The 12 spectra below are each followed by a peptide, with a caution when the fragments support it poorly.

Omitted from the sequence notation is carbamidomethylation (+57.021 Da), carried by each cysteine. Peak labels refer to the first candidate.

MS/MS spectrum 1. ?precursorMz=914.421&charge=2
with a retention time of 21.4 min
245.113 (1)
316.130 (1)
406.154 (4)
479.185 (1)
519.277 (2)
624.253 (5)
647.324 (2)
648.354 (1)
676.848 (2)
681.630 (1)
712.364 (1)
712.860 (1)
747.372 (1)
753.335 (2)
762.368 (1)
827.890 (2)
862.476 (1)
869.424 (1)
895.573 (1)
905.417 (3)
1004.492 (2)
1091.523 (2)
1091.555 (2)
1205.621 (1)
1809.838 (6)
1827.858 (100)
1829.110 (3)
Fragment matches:
| m/z | ion |
|---|---|
| 1004.49 | y9 |
| 1091.52 | y10 |
| 747.37 | y14 2+ |
| 624.25 | b6 |
| 905.42 | parent-H2O 2+ |
Suggested sequence: SSCAAFLSNKDENSAAR
Assignment confidence: 90%
Calculated monoisotopic mass: 1826.8217 Da; Explained intensity: 10%; Backbone bonds with an ion: 4 of 16; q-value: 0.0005

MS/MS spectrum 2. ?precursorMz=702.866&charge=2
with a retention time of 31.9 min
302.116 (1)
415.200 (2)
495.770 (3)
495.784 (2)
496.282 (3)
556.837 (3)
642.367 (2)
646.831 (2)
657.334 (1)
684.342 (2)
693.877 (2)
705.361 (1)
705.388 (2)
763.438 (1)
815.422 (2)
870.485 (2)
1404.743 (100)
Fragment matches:
| m/z | ion |
|---|---|
| 705.36 | y6 |
| 495.77 | y9 2+ |
| 415.20 | b3 |
Suggested sequence: LWDLATGESTRR
Assignment confidence: 60%

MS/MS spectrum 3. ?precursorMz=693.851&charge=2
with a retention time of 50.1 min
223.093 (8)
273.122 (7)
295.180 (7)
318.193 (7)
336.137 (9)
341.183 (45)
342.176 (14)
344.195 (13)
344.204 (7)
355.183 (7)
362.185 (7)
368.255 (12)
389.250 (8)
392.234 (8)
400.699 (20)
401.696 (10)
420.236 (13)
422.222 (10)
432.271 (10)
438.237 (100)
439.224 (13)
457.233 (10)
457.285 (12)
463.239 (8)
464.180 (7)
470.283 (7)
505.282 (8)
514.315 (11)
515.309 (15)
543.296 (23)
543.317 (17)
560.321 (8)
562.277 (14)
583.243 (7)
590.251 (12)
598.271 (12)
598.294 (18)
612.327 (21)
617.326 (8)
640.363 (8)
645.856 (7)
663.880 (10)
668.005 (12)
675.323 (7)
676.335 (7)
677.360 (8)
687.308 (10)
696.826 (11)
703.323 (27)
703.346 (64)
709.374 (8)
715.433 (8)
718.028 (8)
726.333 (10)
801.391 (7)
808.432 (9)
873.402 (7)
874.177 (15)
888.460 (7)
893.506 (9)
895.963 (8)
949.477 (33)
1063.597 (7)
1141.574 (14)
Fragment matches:
| m/z | ion |
|---|---|
| 341.18 | y3 |
| 438.24 | y4 |
| 598.27 | y5 |
| 726.33 | y6 |
| 873.40 | y7 |
| 344.20 | b3 |
| 457.29 | b4 |
| 514.32 | b5 |
| 949.48 | b8 |
| 543.30 | int(PIGFQ) |
Suggested sequence: VFPIGFQCPPPQ
Assignment confidence: 99%
Calculated monoisotopic mass: 1385.6802 Da; Explained intensity: 31%; Backbone bonds with an ion: 7 of 11; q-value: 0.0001; From protein: Bifunctional inhibitor/lipid-transfer protein/seed storage 2S albumin superfamily protein (At4g22490, Q9SUX0)

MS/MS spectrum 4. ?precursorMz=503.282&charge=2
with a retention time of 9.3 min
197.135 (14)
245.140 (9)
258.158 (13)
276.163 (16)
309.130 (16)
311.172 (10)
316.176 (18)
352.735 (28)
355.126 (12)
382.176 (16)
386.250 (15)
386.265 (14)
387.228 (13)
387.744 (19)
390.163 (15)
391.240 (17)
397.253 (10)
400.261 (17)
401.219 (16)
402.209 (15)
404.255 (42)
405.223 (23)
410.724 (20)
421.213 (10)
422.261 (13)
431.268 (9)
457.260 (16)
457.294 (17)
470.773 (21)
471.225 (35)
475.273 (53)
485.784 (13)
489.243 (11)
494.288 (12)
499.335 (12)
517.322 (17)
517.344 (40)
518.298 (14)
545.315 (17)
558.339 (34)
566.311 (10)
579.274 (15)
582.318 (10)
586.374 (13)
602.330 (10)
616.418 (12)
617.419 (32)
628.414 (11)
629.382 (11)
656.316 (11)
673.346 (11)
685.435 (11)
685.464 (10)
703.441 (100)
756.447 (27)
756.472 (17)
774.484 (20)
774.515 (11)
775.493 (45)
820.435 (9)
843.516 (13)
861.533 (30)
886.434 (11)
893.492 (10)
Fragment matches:
| m/z | ion |
|---|---|
| 276.16 | y2 |
| 404.26 | y3 |
| 517.34 | y4 |
| 616.42 | y5 |
| 703.44 | y6 |
| 774.48 | y7 |
| 387.74 | y7 2+ |
| 431.27 | y8 2+ |
| 390.16 | b5 |
| 489.24 | b6 |
| 602.33 | b7 |
| 386.25 | y3-H2O |
| 387.23 | y3-NH3 |
| 499.34 | y4-H2O |
| 685.44 | y6-H2O |
| 756.47 | y7-H2O |
| 843.52 | y8-H2O |
| 422.26 | y8-H2O 2+ |
| 471.23 | b6-H2O |
| 494.29 | parent-H2O 2+ |
Suggested sequence: GSSASVLKEK
Assignment confidence: 99%
Calculated monoisotopic mass: 1004.5502 Da; Explained intensity: 37%; Backbone bonds with an ion: 7 of 9; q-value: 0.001

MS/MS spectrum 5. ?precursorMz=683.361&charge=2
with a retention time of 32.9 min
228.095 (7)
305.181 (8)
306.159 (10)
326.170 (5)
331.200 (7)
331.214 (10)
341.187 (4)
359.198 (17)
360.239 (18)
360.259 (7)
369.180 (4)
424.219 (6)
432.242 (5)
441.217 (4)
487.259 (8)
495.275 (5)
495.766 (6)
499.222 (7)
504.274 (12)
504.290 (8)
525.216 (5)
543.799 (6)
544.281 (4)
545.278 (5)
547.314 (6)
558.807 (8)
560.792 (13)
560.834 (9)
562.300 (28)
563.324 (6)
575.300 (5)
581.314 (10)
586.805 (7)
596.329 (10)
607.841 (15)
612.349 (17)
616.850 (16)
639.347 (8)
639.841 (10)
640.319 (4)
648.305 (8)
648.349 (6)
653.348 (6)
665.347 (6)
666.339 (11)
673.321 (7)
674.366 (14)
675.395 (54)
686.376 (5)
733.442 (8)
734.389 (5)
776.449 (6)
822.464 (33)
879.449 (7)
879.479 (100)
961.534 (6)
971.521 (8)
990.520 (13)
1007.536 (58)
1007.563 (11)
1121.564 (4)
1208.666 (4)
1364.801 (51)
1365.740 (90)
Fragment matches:
| m/z | ion |
|---|---|
| 360.24 | y3 |
| 562.30 | y5 |
| 675.40 | y6 |
| 822.46 | y7 |
| 879.48 | y8 |
| 1007.54 | y9 |
| 504.27 | y9 2+ |
| 359.20 | b4 |
| 487.26 | b5 |
| 544.28 | b6 |
| 545.28 | y5-NH3 |
| 990.52 | y9-NH3 |
| 495.28 | y9-H2O 2+ |
| 495.77 | y9-NH3 2+ |
| 639.35 | y12-NH3 2+ |
| 341.19 | b4-H2O |
| 331.20 | a4 |
| 674.37 | parent-H2O 2+ |
Suggested sequence: ASSLQGFLSDGKR
Assignment confidence: 90%
Calculated monoisotopic mass: 1364.7048 Da; Explained intensity: 45%; Backbone bonds with an ion: 6 of 12; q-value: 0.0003

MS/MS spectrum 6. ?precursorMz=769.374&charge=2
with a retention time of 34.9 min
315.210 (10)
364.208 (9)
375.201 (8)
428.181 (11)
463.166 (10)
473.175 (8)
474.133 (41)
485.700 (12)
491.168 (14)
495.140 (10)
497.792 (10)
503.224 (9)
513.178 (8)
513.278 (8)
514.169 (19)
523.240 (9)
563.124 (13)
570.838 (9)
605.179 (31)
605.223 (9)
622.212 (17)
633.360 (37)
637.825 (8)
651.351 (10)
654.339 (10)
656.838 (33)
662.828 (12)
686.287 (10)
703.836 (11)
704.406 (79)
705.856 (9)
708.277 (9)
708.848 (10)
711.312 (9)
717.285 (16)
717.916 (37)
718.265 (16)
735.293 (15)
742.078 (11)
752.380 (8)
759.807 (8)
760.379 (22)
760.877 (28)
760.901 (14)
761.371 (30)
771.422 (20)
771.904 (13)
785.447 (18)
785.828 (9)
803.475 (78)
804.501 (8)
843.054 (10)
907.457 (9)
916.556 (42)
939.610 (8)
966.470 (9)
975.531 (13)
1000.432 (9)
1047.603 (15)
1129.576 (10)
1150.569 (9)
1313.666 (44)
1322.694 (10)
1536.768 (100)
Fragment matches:
| m/z | ion |
|---|---|
| 633.36 | y6 |
| 704.41 | y7 |
| 803.48 | y8 |
| 916.56 | y9 |
| 1047.60 | y10 |
| 491.17 | b4 |
| 622.21 | b5 |
| 735.29 | b6 |
| 474.13 | b4-NH3 |
| 605.18 | b5-NH3 |
| 717.29 | b6-H2O |
| 718.27 | b6-NH3 |
| 463.17 | a4 |
| 760.38 | parent-H2O 2+ |
| 760.88 | parent-NH3 2+ |
Suggested sequence: QSDCMIVAGTLTNK
Assignment confidence: 90%
Calculated monoisotopic mass: 1536.7276 Da; Explained intensity: 40%; Backbone bonds with an ion: 5 of 13; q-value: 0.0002; From protein: NADH dehydrogenase [ubiquinone] iron-sulfur protein 7, mitochondrial (At5g11770, Q42577)

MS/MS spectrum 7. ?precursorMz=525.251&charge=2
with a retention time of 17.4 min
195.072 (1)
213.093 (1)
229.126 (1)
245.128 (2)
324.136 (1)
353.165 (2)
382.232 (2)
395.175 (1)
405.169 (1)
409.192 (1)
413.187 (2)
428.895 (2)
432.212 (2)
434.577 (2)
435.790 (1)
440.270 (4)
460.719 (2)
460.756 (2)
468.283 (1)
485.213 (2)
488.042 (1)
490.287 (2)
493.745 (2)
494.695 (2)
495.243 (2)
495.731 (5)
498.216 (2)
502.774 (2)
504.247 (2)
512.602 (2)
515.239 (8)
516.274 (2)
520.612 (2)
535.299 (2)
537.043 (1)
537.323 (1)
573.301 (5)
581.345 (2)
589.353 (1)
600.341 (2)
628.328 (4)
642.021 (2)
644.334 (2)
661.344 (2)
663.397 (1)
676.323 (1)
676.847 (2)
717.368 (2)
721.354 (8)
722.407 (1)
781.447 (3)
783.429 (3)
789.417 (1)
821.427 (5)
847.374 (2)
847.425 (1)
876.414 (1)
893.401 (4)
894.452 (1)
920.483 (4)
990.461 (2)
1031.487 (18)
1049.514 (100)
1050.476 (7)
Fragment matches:
| m/z | ion |
|---|---|
| 721.35 | y5 |
| 893.40 | y7 |
| 515.24 | b4 |
| 628.33 | b5 |
| 245.13 | y2-NH3 |
| 498.22 | b4-NH3 |
Suggested sequence: RGDWICSR
Assignment confidence: 90%
Calculated monoisotopic mass: 1048.4872 Da; Explained intensity: 11%; Backbone bonds with an ion: 4 of 7; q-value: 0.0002

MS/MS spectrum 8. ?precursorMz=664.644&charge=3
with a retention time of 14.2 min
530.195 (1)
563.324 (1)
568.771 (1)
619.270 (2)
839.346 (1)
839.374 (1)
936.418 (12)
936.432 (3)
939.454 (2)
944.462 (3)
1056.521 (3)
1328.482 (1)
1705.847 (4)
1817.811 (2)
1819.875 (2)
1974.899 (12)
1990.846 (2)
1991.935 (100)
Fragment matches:
| m/z | ion |
|---|---|
| 619.27 | y5 |
| 839.35 | y7 |
| 936.42 | y8 |
| 1705.85 | y14 |
| 939.45 | y16 2+ |
| 530.20 | b5 |
| 1056.52 | b9 |
| 1817.81 | b16 |
| 568.77 | b10-NH3 2+ |
| 1991.94 | parent |
Suggested sequence: NGDNEIREKPGYEAEDR
Assignment confidence: 90%
Calculated monoisotopic mass: 1990.8981 Da; Explained intensity: 84%; Backbone bonds with an ion: 7 of 16; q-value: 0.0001

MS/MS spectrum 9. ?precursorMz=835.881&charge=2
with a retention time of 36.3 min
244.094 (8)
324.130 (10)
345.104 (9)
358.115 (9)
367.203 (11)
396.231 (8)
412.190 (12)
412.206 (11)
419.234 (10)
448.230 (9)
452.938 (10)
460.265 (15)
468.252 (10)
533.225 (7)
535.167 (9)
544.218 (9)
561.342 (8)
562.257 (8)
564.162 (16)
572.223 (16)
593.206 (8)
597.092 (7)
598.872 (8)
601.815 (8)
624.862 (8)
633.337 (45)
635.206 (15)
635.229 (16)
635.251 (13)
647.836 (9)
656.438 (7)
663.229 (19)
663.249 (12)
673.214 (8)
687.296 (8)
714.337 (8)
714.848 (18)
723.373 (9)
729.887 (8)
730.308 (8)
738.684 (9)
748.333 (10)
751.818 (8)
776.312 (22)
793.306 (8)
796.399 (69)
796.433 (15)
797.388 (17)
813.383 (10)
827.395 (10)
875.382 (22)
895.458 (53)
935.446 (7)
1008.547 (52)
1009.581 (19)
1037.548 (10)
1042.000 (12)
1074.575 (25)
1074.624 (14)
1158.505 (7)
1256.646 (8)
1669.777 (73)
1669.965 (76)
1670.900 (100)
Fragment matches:
| m/z | ion |
|---|---|
| 419.23 | y4 |
| 633.34 | y6 |
| 796.40 | y7 |
| 895.46 | y8 |
| 448.23 | y8 2+ |
| 1008.55 | y9 |
| 714.34 | y12 2+ |
| 244.09 | b3 |
| 564.16 | b5 |
| 663.23 | b6 |
| 776.31 | b7 |
| 875.38 | b8 |
| 635.23 | a6 |
| 533.23 | int(CCVL) |
| 535.17 | int(DCCV) |
Suggested sequence: GADCCVLVYDVNSAK
Assignment confidence: 90%
Calculated monoisotopic mass: 1669.7440 Da; Explained intensity: 33%; Backbone bonds with an ion: 7 of 14; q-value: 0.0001

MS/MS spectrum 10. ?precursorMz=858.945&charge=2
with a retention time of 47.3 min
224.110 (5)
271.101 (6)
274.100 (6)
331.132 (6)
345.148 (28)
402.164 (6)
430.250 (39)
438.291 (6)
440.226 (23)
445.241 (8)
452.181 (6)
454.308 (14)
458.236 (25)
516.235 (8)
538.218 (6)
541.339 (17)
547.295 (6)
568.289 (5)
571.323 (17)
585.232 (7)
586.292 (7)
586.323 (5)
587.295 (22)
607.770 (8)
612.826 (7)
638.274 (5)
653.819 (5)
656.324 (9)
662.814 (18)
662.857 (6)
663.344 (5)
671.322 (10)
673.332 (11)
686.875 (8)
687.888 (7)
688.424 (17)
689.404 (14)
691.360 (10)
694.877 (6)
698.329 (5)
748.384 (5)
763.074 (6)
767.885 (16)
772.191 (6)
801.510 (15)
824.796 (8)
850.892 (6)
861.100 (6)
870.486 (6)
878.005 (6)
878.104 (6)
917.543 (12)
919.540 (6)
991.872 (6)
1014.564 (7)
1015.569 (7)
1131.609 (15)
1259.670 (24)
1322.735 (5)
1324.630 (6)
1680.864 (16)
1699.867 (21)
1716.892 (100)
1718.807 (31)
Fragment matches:
| m/z | ion |
|---|---|
| 454.31 | y4 |
| 541.34 | y5 |
| 1131.61 | y10 |
| 1259.67 | y11 |
| 686.88 | y12 2+ |
| 274.10 | b3 |
| 345.15 | b4 |
| 586.29 | b6 |
| 673.33 | b7 |
| 1716.89 | parent |
Suggested sequence: TGDALQSQDIFSPIPK
Assignment confidence: 90%
Calculated monoisotopic mass: 1715.8730 Da; Explained intensity: 30%; Backbone bonds with an ion: 7 of 15; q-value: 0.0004

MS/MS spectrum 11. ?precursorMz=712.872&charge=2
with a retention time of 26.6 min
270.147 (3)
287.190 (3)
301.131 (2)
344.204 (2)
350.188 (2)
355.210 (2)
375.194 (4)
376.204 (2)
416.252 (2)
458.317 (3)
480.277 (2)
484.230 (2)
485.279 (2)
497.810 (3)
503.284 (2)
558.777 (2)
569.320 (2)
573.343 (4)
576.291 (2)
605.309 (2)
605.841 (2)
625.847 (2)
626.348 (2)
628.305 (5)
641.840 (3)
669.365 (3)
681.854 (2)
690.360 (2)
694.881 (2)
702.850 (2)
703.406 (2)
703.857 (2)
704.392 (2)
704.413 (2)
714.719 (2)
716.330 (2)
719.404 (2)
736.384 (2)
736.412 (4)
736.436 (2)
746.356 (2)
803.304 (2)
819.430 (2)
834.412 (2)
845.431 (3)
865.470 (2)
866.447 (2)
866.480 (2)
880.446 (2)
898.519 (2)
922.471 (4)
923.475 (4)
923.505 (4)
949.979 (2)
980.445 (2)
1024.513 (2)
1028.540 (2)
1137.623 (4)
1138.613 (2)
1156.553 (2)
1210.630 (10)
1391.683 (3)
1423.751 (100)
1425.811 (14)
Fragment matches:
| m/z | ion |
|---|---|
| 458.32 | y4 |
| 573.34 | y5 |
| 736.41 | y6 |
| 865.47 | y7 |
| 922.47 | y8 |
| 1137.62 | y10 |
| 625.85 | y11 2+ |
| 669.37 | y12 2+ |
| 375.19 | b4 |
| 503.28 | b5 |
| 484.23 | b9 2+ |
| 576.29 | b11 2+ |
| 270.15 | b3-H2O |
| 485.28 | b5-H2O |
| 834.41 | b8-H2O |
| 626.35 | y11 2+ iso1 |
| 923.48 | y8 iso1 |
Suggested sequence: SSISKGEYDLAVR
Assignment confidence: 90%
Calculated monoisotopic mass: 1423.7307 Da; Explained intensity: 17%; Backbone bonds with an ion: 10 of 12; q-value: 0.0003

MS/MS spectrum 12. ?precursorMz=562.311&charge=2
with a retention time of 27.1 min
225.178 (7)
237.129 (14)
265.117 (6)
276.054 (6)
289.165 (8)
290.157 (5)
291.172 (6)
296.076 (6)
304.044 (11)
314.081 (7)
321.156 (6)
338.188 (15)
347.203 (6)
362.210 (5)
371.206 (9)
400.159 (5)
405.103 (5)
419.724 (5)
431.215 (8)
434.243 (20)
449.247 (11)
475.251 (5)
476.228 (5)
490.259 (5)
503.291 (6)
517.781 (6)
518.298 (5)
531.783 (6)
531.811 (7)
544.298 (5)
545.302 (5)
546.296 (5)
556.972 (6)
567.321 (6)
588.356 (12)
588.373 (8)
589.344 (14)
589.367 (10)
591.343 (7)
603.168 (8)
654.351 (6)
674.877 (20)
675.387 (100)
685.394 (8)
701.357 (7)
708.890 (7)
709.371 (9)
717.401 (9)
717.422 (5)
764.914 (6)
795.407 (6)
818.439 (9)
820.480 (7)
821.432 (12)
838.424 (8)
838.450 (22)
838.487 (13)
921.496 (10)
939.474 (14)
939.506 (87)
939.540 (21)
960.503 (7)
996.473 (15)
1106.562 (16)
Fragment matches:
| m/z | ion |
|---|---|
| 347.20 | y3 |
| 434.24 | y4 |
| 675.39 | y6 |
| 338.19 | y6 2+ |
| 838.45 | y7 |
| 419.72 | y7 2+ |
| 939.47 | y8 |
| 449.25 | b4 |
| 921.50 | y8-H2O |
| 517.78 | y9-H2O 2+ |
Suggested sequence: AITYLQSATR
Assignment confidence: 98%
Calculated monoisotopic mass: 1122.6033 Da; Explained intensity: 29%; Backbone bonds with an ion: 5 of 9; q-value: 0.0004

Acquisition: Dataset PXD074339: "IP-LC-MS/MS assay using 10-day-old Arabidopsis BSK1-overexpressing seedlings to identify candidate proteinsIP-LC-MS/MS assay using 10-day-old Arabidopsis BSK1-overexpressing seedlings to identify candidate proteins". Sampled organism(s): Arabidopsis thaliana. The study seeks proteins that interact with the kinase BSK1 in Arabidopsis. Sample conditions: material: seedlings; time: 10 days; extract: anti-GFP immunoprecipitation. enzyme=trypsin. Acquisition details: instrument timsTOF Pro, fragmentation CID.